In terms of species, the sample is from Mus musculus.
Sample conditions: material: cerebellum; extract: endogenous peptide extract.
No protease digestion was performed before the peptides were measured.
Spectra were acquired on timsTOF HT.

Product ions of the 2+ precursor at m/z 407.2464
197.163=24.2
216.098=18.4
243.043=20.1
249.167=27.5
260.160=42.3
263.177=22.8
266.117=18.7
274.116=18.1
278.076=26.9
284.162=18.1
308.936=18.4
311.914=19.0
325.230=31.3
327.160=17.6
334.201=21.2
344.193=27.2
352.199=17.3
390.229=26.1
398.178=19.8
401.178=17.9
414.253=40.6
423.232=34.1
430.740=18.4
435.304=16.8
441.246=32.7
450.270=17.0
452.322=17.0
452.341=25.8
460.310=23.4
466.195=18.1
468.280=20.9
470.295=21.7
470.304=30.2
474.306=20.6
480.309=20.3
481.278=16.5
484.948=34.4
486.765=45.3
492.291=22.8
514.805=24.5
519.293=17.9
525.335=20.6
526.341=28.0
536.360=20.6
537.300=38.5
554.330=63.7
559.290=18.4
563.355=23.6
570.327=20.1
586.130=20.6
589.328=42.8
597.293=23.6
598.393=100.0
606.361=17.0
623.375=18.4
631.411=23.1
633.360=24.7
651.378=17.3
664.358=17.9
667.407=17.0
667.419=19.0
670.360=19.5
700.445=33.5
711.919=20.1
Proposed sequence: NTKPLLQ [65%]
Neutral mass: 812.478 Da
Interpreted peaks:
  598.393 y(5)
  554.330 b(5)
  260.160 y(2)
  537.300 b(5)-NH3
  423.232 b(4)-H2O
  441.246 b(4)
  344.193 b(3)
  470.295 y(4)
  667.419 b(6)
  216.098 b(2)
  452.322 int KPLL